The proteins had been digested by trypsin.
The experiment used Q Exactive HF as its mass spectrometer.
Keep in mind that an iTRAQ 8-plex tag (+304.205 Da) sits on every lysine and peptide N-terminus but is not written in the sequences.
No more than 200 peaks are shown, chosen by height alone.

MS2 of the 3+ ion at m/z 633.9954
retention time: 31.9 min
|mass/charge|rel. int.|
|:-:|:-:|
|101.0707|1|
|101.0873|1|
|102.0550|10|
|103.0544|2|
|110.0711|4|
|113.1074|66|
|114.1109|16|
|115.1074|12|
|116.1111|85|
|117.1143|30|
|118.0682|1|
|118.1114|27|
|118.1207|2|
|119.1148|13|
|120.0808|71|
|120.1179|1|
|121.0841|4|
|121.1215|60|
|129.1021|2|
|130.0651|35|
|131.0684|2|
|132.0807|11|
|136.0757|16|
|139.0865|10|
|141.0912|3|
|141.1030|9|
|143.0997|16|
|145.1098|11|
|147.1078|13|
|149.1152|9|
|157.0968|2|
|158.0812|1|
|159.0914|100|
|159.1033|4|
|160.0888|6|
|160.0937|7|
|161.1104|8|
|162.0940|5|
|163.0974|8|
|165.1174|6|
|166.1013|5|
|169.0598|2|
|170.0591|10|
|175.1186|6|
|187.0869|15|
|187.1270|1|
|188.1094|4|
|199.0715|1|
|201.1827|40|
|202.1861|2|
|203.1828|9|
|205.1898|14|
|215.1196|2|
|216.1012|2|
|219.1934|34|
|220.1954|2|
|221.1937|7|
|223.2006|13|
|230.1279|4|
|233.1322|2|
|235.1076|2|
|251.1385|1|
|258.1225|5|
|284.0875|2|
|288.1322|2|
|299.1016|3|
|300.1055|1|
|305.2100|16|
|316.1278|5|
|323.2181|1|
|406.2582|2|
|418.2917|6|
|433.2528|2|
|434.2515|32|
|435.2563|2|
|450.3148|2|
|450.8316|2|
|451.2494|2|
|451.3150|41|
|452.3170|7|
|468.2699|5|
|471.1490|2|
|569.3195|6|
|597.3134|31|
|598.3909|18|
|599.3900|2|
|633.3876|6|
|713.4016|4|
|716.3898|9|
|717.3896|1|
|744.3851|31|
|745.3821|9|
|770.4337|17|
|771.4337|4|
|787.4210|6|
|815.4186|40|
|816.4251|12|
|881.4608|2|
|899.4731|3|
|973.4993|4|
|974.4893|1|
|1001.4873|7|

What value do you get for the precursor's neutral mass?
1898.964 Da, i.e. (m/z − 1.00728) × 3.

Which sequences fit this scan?
EYFAWEGDFK
Posterior probability: 0.99

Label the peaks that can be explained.
451.3150 = y1; 598.3909 = y2; 713.4016 = y3; 770.4337 = y4; 899.4731 = y5; 434.2515 = b1; 597.3134 = b2; 744.3851 = b3; 815.4186 = b4; 1001.4873 = b5; 881.4608 = y5-H2O; 406.2582 = a1; 569.3195 = a2; 716.3898 = a3; 787.4210 = a4; 973.4993 = a5; 230.1279 = internal-AW-CO; 258.1225 = internal-AW; 288.1322 = internal-WE-CO; 316.1278 = internal-WE; 102.0550 = imm E; 136.0757 = imm Y; 159.0914 = imm W; 305.2100 = whole tag; 113.1074 = reporter ion; 114.1109 = reporter ion; 115.1074 = reporter ion; 116.1111 = reporter ion; 117.1143 = reporter ion; 118.1114 = reporter ion; 118.1207 = reporter ion; 119.1148 = reporter ion; 120.1179 = reporter ion; 121.1215 = reporter ion; 160.0937 = imm W iso1; 435.2563 = b1 iso1; 452.3170 = y1 iso1; 599.3900 = y2 iso1; 717.3896 = a3 iso1; 745.3821 = b3 iso1; 771.4337 = y4 iso1; 816.4251 = b4 iso1